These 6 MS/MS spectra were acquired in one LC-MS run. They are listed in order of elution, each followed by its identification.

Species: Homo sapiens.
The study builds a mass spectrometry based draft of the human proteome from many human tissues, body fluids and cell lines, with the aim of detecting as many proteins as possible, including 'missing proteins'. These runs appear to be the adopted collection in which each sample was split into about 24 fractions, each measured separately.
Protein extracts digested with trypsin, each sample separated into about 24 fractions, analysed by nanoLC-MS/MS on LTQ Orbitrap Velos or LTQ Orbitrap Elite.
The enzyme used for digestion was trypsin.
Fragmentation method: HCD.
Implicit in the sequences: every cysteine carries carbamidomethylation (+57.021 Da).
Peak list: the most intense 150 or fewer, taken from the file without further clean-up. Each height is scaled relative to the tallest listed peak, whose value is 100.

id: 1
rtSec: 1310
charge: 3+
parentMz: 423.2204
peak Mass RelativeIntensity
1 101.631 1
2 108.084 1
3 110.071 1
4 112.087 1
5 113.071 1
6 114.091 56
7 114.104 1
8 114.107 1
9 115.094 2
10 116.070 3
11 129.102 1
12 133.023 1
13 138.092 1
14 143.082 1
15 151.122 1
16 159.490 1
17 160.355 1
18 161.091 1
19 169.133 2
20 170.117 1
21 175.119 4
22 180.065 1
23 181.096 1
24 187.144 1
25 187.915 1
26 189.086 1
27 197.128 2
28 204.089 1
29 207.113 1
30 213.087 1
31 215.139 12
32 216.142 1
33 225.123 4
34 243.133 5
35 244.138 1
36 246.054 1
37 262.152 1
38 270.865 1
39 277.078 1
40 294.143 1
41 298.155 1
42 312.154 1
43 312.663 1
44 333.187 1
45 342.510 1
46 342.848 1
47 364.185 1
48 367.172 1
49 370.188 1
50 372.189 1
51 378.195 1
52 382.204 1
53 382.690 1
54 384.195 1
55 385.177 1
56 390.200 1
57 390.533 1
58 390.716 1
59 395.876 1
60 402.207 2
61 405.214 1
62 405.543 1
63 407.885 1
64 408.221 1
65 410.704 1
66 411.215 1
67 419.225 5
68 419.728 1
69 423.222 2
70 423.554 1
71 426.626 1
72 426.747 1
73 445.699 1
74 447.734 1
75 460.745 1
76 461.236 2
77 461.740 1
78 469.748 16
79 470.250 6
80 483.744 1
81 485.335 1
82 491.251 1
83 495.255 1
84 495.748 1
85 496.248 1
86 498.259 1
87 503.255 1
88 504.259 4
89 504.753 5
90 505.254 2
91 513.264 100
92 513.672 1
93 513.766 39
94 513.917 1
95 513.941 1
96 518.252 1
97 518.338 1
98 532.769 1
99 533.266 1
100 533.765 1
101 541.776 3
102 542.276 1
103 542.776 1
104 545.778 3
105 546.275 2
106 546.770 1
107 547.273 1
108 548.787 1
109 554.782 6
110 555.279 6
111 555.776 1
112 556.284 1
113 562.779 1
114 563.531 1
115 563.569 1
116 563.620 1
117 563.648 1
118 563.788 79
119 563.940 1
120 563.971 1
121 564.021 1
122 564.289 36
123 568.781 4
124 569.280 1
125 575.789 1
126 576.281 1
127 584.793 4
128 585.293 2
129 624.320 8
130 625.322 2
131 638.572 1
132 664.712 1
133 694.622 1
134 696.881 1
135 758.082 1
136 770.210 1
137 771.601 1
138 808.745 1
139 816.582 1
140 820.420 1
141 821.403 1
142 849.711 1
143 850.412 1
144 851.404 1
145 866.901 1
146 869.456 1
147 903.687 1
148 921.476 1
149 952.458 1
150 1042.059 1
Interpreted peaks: y(1) +R = 175.119, y(2) +S = 262.152, y(3) +A = 333.187, y(6) +PGH = 624.320, y(6)(2+) = 312.663, y(7)(2+) +R = 390.716, y(8)(2+) +G = 419.225, y(9)(2+) +T = 469.748, y(10)(2+) +S = 513.264, y(10)(3+) = 342.510, y(11)(2+) +T = 563.788, b(2) +[+42.0106]-VT = 243.133, y(2)-H2O = 244.138, y(7)-NH3(2+) = 382.204, y(8)-NH3 = 820.420, y(9)-H2O(2+) = 460.745, y(9)-NH3(2+) = 461.236, y(10)-H2O(2+) = 504.259, y(10)-NH3(2+) = 504.753, y(11)-H2O(2+) = 554.782, b(2)-H2O = 225.123, b(3)-H2O = 312.154, a(1) = 114.091, a(2) = 215.139, parent(3+) = 423.222, internal TS-CO = 161.091, internal TS = 189.086, internal STGR = 402.207, Imm-H = 110.071, Imm-R-NH3 = 112.087, a(1) iso1 = 115.094, a(2) iso1 = 216.142, y(10)(3+) iso1 = 342.848, y(8)(2+) iso1 = 419.728, parent(3+) iso1 = 423.554, y(9)-NH3(2+) iso1 = 461.740, y(9)(2+) iso1 = 470.250, y(10)-NH3(2+) iso1 = 505.254, y(10)(2+) iso1 = 513.766, y(11)-H2O(2+) iso1 = 555.279, y(11)-H2O(2+) iso2 = 555.776, y(6) iso1 = 625.322
ID: [+42.0106]-VTSTGRPGHASR (confidence 99%)

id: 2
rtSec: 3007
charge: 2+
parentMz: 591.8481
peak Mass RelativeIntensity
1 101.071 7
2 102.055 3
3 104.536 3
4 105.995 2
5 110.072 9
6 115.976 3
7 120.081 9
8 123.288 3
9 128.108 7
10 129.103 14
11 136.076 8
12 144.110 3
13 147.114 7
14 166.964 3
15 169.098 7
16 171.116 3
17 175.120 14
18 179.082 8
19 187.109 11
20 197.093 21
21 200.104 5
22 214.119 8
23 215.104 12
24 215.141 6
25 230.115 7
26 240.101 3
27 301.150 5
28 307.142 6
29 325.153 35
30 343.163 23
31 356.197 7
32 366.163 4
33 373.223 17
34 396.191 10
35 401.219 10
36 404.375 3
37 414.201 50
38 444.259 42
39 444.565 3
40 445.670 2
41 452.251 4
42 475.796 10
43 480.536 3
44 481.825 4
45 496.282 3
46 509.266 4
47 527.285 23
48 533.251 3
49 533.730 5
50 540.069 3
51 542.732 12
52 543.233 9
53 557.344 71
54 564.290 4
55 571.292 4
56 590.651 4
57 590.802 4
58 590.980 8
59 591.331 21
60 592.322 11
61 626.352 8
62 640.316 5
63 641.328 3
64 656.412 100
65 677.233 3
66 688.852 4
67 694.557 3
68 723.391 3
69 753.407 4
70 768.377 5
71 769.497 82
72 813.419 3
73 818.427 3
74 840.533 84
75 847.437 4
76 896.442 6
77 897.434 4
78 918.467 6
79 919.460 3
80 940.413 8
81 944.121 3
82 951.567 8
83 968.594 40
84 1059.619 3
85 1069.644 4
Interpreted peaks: y(1) +R = 175.120, y(3) +PT = 373.223, y(4) +A = 444.259, y(5) +L = 557.344, y(6) +V = 656.412, y(7) +L = 769.497, y(8) +A = 840.533, y(9) +Q = 968.594, y(10) +T = 1069.644, b(2) +[+42.0106]-AT = 215.104, b(3) +Q = 343.163, b(4) +A = 414.201, b(5) +L = 527.285, b(6) +V = 626.352, y(3)-NH3 = 356.197, y(9)-NH3 = 951.567, y(9)-H2O(2+) = 475.796, b(2)-H2O = 197.093, b(3)-H2O = 325.153, b(4)-H2O = 396.191, a(2) = 187.109, internal AP = 169.098, internal QA = 200.104, internal TQ = 230.115, internal TQA = 301.150, Imm-Q = 101.071
ID: [+42.0106]-ATQALVLAPTR (confidence 99%)

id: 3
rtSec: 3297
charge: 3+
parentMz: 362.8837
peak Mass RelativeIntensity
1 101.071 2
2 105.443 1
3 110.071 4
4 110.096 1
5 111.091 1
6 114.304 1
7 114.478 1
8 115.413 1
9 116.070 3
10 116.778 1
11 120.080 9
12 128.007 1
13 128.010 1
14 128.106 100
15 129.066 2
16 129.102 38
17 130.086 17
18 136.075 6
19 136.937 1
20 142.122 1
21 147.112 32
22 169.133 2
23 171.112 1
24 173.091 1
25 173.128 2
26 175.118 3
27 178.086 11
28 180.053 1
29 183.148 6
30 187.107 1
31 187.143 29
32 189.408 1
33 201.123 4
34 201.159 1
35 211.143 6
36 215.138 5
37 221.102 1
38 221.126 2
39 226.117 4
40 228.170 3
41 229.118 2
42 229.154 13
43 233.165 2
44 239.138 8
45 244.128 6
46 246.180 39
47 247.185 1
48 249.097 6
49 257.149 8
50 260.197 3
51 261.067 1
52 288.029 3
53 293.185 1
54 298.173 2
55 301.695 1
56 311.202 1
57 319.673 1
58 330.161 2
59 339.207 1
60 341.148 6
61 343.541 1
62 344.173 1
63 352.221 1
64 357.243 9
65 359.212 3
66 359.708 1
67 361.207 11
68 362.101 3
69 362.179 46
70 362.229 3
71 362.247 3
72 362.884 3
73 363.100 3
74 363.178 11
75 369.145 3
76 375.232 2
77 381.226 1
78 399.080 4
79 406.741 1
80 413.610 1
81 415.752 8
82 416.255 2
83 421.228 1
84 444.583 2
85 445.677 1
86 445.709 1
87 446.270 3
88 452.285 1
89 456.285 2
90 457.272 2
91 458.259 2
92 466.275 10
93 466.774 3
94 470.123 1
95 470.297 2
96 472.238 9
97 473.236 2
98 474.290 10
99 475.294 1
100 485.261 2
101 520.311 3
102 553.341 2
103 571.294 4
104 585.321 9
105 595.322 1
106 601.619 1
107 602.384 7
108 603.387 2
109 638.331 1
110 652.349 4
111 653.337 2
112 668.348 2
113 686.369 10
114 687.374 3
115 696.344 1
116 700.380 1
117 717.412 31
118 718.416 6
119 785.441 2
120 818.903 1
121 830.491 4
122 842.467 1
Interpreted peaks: y(1) +K = 147.112, y(2) +V = 246.180, y(3) +D = 361.207, y(4) +L = 474.290, y(5) +K = 602.384, y(5)(2+) = 301.695, y(6) +D = 717.412, y(6)(2+) = 359.212, y(7) +L = 830.491, y(7)(2+) = 415.752, y(8)(2+) +T = 466.275, b(2) +[+42.0106]-LT = 257.149, b(4) +LD = 485.261, y(1)-H2O = 129.102, y(1)-NH3 = 130.086, y(2)-H2O = 228.170, y(4)-H2O = 456.285, y(5)-NH3(2+) = 293.185, y(6)-NH3 = 700.380, y(7)-H2O(2+) = 406.741, b(2)-H2O = 239.138, b(3)-H2O = 352.221, b(5)-H2O(2+) = 298.173, a(1) = 128.106, a(2) = 229.154, parent(3+) = 362.884, internal TL-CO = 187.143, internal LD-CO = 201.123, internal TL = 215.138, internal LD = 229.118, internal DK = 244.128, internal TLDK = 458.259, internal LDKL = 470.297, internal DKLD = 472.238, y(2) iso1 = 247.185, y(7)(2+) iso1 = 416.255, y(8)(2+) iso1 = 466.774, y(4) iso1 = 475.294, y(5) iso1 = 603.387, y(6) iso1 = 718.416
ID: [+42.0106]-LTLDKLDVK (confidence 99%)

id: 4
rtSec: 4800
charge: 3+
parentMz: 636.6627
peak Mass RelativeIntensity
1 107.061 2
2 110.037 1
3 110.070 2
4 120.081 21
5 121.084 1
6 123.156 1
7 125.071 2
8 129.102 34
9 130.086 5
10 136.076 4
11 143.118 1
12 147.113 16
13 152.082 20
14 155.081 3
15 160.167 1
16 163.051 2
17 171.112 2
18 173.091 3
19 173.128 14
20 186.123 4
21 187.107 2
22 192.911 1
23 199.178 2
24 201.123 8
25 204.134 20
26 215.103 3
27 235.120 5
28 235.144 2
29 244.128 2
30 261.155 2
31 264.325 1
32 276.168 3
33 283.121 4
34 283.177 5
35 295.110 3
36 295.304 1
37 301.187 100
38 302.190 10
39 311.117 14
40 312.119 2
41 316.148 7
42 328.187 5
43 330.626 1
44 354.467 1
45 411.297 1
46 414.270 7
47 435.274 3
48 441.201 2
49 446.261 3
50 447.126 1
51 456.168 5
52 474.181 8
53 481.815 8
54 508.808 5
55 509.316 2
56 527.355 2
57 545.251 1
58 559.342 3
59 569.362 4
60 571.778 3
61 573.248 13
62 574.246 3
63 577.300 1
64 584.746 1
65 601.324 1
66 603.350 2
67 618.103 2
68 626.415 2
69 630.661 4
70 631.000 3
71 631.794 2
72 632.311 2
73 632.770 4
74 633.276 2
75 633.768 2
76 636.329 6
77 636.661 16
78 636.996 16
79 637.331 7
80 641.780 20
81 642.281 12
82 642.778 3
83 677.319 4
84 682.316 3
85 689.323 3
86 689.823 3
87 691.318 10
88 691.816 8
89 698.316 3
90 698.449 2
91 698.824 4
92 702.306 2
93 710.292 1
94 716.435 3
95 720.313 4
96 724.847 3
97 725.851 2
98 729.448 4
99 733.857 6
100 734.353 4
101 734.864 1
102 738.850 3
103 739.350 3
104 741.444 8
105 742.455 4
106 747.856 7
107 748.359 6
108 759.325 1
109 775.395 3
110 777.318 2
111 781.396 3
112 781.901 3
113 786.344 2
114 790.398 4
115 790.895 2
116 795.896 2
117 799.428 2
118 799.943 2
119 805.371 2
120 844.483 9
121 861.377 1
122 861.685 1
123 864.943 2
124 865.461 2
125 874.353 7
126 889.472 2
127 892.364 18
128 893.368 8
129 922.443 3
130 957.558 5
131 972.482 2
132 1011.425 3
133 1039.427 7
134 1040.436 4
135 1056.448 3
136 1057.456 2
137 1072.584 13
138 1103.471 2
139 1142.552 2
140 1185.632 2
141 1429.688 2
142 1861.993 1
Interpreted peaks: y(1) +K = 147.113, y(2) +G = 204.134, y(3) +P = 301.187, y(4) +I = 414.270, y(5) +L = 527.355, y(6) +V = 626.415, y(7) +D = 741.444, y(8)(2+) +K = 435.274, y(9)(2+) +F = 508.808, y(14)(2+) = 799.428, y(15)(2+) +M = 864.943, b(2) +[+42.0106]-HM = 311.117, b(3) +Y = 474.181, b(4) +V = 573.248, b(5) +F = 720.313, b(7) +GD = 892.364, b(8) +F = 1039.427, b(10)(2+) +KD = 641.780, b(11)(2+) +V = 691.318, b(12)(2+) +L = 747.856, y(1)-H2O = 129.102, y(1)-NH3 = 130.086, y(2)-H2O = 186.123, y(2)-NH3 = 187.107, y(3)-H2O = 283.177, b(3)-H2O = 456.168, b(5)-H2O = 702.306, b(6)-H2O = 759.325, b(7)-H2O = 874.353, b(10)-H2O(2+) = 632.770, b(11)-H2O(2+) = 682.316, b(12)-H2O(2+) = 738.850, b(12)-NH3(2+) = 739.350, a(1) = 152.082, a(2) = 283.121, a(4) = 545.251, parent-H2O(3+) = 630.661, parent(3+) = 636.661, internal PG = 155.081, internal DV = 215.103, internal KD = 244.128, internal FK = 276.168, internal MY = 295.110, internal DVL = 328.187, Imm-H = 110.070, Imm-F = 120.081, Imm-Y = 136.076, Imm-F iso1 = 121.084, y(3) iso1 = 302.190, b(2) iso1 = 312.119, b(4) iso1 = 574.246, parent-H2O(3+) iso1 = 631.000, b(10)-H2O(2+) iso1 = 633.276, parent(3+) iso1 = 636.996, parent(3+) iso2 = 637.331, b(10)(2+) iso1 = 642.281, b(10)(2+) iso2 = 642.778, b(11)(2+) iso1 = 691.816, b(12)(2+) iso1 = 748.359, b(7) iso1 = 893.368, b(8) iso1 = 1040.436
ID: [+42.0106]-HMYVFGDFKDVLIPGK (confidence 99%)

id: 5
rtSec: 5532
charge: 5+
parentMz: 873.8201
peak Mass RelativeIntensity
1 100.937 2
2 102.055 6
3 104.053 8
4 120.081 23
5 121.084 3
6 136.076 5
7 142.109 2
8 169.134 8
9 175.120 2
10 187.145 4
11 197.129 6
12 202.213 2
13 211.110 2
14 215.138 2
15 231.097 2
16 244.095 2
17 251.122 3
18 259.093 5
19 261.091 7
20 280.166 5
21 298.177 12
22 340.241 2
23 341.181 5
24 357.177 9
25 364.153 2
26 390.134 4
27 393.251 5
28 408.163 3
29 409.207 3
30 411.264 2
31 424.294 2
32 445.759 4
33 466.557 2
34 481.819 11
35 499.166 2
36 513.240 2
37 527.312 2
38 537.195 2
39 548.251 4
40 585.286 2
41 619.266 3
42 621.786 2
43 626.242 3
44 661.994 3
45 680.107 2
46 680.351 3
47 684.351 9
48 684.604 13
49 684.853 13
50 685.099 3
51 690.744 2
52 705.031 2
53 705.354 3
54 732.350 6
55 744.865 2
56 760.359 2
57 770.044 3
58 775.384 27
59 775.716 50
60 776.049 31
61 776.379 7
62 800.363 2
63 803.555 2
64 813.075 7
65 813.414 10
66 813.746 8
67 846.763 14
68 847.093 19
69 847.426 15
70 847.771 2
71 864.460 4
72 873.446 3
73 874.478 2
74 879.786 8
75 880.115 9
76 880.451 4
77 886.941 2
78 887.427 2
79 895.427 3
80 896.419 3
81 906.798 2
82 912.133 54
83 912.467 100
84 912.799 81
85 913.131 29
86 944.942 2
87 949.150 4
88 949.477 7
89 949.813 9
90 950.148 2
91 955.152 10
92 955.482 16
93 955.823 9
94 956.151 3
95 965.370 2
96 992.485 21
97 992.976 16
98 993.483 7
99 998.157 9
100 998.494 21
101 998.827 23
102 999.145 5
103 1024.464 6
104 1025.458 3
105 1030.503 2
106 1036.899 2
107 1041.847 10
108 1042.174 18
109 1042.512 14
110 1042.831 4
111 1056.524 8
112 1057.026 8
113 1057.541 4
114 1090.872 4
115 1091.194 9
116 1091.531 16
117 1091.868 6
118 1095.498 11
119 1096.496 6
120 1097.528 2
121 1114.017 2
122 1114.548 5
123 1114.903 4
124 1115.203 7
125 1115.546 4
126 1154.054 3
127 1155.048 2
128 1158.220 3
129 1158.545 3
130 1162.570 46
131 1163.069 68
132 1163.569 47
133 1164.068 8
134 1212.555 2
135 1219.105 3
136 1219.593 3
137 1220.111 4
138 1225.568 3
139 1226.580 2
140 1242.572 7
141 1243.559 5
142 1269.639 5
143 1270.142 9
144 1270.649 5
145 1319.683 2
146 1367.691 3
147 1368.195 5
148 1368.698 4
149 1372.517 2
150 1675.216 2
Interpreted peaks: y(1) +R = 175.120, y(14)(2+) = 886.941, y(16)(2+) +PN = 992.485, y(16)(3+) = 661.994, y(17)(2+) +K = 1056.524, y(19)(2+) +PD = 1162.570, y(19)(3+) = 775.384, y(20)(2+) +I = 1219.105, y(20)(3+) = 813.075, y(21)(2+) +T = 1269.639, y(21)(3+) = 846.763, y(22)(3+) +V = 879.786, y(23)(2+) +P = 1367.691, y(23)(3+) = 912.133, y(24)(3+) +E = 955.152, y(25)(3+) +E = 998.157, y(26)(3+) +M = 1041.847, y(27)(3+) +F = 1090.872, y(28)(3+) +A = 1114.548, b(3) +LNE = 357.177, b(5) +ID = 585.286, b(6) +F = 732.350, b(7) +Y = 895.427, b(8) +E = 1024.464, b(9) +A = 1095.498, b(10) +F = 1242.572, y(19)-NH3(2+) = 1154.054, b(2)-NH3 = 211.110, b(10)-NH3 = 1225.568, internal PV-CO = 169.134, internal TI-CO = 187.145, internal PV = 197.129, internal TI = 215.138, internal EE-CO = 231.097, internal NE = 244.095, internal EE = 259.093, internal ME = 261.091, internal PVT-H2O = 280.166, internal PVT = 298.177, internal PDK = 341.181, internal YEA = 364.153, internal MEE = 390.134, internal FME = 408.163, internal PVTI = 411.264, Imm-E = 102.055, Imm-M = 104.053, Imm-F = 120.081, Imm-Y = 136.076, Imm-F iso1 = 121.084, y(19)(3+) iso1 = 775.716, y(19)(3+) iso2 = 776.049, y(19)(3+) iso3 = 776.379, y(20)(3+) iso1 = 813.414, y(20)(3+) iso2 = 813.746, y(21)(3+) iso1 = 847.093, y(21)(3+) iso2 = 847.426, y(22)(3+) iso1 = 880.115, y(22)(3+) iso2 = 880.451, y(23)(3+) iso1 = 912.467, y(23)(3+) iso2 = 912.799, y(23)(3+) iso3 = 913.131, y(24)(3+) iso1 = 955.482, y(24)(3+) iso2 = 955.823, y(24)(3+) iso3 = 956.151, y(25)(3+) iso1 = 998.494, y(25)(3+) iso2 = 998.827, y(26)(3+) iso1 = 1042.174, y(26)(3+) iso2 = 1042.512, y(17)(2+) iso1 = 1057.026, b(9) iso1 = 1096.496, y(19)(2+) iso1 = 1163.069, y(19)(2+) iso2 = 1163.569, y(19)(2+) iso3 = 1164.068, b(10)-NH3 iso1 = 1226.580, y(21)(2+) iso1 = 1270.142, y(21)(2+) iso2 = 1270.649, y(23)(2+) iso1 = 1368.195, y(23)(2+) iso2 = 1368.698
ID: LNEIDFYEAFMEEPVTIPDKPNSEEEIVNFVEEHRR (confidence 99%)

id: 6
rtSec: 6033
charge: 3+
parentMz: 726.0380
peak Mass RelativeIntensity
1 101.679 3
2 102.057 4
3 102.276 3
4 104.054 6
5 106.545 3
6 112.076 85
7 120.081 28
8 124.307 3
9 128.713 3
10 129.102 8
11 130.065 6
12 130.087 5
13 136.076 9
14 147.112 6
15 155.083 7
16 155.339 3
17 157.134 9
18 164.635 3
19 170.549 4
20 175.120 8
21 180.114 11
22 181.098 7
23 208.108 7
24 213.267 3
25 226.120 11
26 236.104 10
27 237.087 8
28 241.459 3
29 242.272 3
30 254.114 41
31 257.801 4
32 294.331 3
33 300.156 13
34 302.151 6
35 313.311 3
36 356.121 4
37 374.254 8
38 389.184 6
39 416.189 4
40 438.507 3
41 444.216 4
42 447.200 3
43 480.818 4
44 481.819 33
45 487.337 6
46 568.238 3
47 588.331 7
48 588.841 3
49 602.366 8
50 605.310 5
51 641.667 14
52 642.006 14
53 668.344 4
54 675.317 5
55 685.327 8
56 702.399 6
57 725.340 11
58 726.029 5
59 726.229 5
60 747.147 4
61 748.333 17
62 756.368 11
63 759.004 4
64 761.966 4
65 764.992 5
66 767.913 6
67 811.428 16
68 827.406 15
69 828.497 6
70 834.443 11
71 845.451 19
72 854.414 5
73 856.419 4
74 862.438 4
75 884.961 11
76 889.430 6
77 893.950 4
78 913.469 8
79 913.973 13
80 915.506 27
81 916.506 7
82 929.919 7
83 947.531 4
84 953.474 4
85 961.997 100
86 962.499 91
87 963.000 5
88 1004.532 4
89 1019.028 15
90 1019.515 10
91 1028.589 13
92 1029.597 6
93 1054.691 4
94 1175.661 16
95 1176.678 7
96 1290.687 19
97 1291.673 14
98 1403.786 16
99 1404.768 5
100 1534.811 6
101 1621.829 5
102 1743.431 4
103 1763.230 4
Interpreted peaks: y(1) +K = 147.112, y(7) = 915.506, y(8) +L = 1028.589, y(9) +F = 1175.661, y(9)(2+) = 588.331, y(10) +D = 1290.687, y(11) +L = 1403.786, y(11)(2+) = 702.399, y(12) +M = 1534.811, y(12)(2+) = 767.913, y(13) +S = 1621.829, y(13)(2+) = 811.428, y(14)(2+) +F = 884.961, y(15)(2+) +G = 913.469, y(16)(2+) +P = 961.997, y(16)(3+) = 641.667, y(17)(2+) +N = 1019.028, b(2) +[+42.0106]-PN = 254.114, y(1)-H2O = 129.102, y(1)-NH3 = 130.087, y(16)-NH3(2+) = 953.474, b(2)-H2O = 236.104, b(2)-NH3 = 237.087, a(1) = 112.076, a(2) = 226.120, internal PG = 155.083, internal PGF = 302.151, internal PGFS = 389.184, Imm-M = 104.054, Imm-F = 120.081, y(16)(3+) iso1 = 642.006, y(15)(2+) iso1 = 913.973, y(7) iso1 = 916.506, y(16)(2+) iso1 = 962.499, y(16)(2+) iso2 = 963.000, y(8) iso1 = 1029.597
ID: [+42.0106]-PNPGFSMLDFLSERPWIK (confidence 99%)